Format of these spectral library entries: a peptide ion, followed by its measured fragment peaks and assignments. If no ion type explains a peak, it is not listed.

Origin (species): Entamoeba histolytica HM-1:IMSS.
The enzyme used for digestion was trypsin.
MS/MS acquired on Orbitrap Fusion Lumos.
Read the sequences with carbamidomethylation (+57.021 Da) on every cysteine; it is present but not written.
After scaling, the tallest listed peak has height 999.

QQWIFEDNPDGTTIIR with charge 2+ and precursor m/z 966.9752
159.09  612 Imm-W
175.12  213 y(1)
185.09  43 internal PD-CO
212.10  52 internal NP
213.09  65 internal PD
239.11  318 b(2)-H2O
240.10  222 b(2)-NH3
257.12  456 b(2)
272.18  179 internal WI-CO
288.20  91 y(2)
300.17  46 internal WI
401.29  51 y(3)
425.19  186 b(3)-H2O
426.18  505 b(3)-NH3
443.20  269 b(3)
502.33  55 y(4)
538.28  136 b(4)-H2O
539.26  149 b(4)-NH3
556.29  55 b(4)
660.40  583 y(6)
775.43  45 y(7)
872.48  541 y(8)
929.41  57 b(7)-H2O
957.97  226 precursor-H2O^2
986.53  491 y(9)
1101.55  321 y(10)
1212.59  51 y(11)-H2O
1213.59  55 y(11)-H2O 13C
1230.60  407 y(11)
1359.66  51 y(12)-H2O
1360.64  80 y(12)-NH3
1377.66  999 y(12)
1490.75  334 y(13)
1676.83  365 y(14)
Confidence: 99%

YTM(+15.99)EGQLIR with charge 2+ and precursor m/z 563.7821
136.08  999 Imm-Y
175.12  306 y(1)
237.12  389 a(2)
247.11  48 b(2)-H2O
249.09  132 internal TM(+15.99)
259.07  52 internal M(+15.99)E-H2O
265.12  121 b(2)
277.09  50 internal M(+15.99)E
288.20  90 y(2)
394.14  33 b(3)-H2O
399.73  71 y(7)-CH4SO^2
401.29  89 y(3)
431.73  73 y(7)^2
450.25  104 y(8)-CH4SO^2
482.25  90 y(8)^2
529.35  69 y(4)
531.78  55 precursor-CH4SO^2
554.78  41 precursor-H2O^2
586.37  477 y(5)
697.40  62 y(6)-H2O
698.39  34 y(6)-NH3
715.41  637 y(6)
798.45  473 y(7)-CH4SO
862.44  340 y(7)
899.49  174 y(8)-CH4SO
963.49  127 y(8)
Confidence: 99%